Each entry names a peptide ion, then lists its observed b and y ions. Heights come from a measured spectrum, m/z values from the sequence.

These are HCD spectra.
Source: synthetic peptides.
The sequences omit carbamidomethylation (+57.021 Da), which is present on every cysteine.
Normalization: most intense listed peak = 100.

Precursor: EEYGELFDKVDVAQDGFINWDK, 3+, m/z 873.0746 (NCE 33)
• 147.1128:30 y1
• 259.0925:73 b2
• 262.1397:47 y2
• 448.2191:47 y3
• 562.2620:100 y4
• 608.2198:10 b5
• 675.3461:48 y5
• 817.9123:11 y14 2+
• 822.4145:17 y6
• 879.4359:78 y7
• 994.4629:69 y8
• 1098.5341:13 y19 2+
• 1111.4943:7 b9
• 1122.5215:30 y9
• 1180.0657:10 y20 2+
• 1193.5586:55 y10
• 1292.6270:15 y11
• 1325.5896:17 b11
• 1407.6539:26 y12
• 1506.7223:11 y13

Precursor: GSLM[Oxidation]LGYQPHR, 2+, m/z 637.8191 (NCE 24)
• 175.1190:14 y1
• 258.1448:12 b3
• 312.1779:5 y2
• 405.1802:28 b4
• 409.2306:77 y3
• 509.2504:30 y8 2+
• 518.2643:14 b5
• 537.2892:27 y4
• 565.7924:25 y9 2+
• 575.2858:6 b6
• 609.3084:8 y10 2+
• 700.3525:23 y5
• 738.3491:11 b7
• 757.3740:100 y6
• 866.4077:15 b8
• 870.4581:56 y7
• 1017.4935:15 y8
• 1100.5193:9 b10

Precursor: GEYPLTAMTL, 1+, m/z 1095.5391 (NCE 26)
• 364.1901:10 y3
• 447.1874:17 b4
• 536.2748:14 y5
• 661.3192:33 b6
• 732.3563:67 b7
• 746.4117:100 y7
• 863.3968:70 b8
• 909.4750:29 y8
• 964.4445:42 b9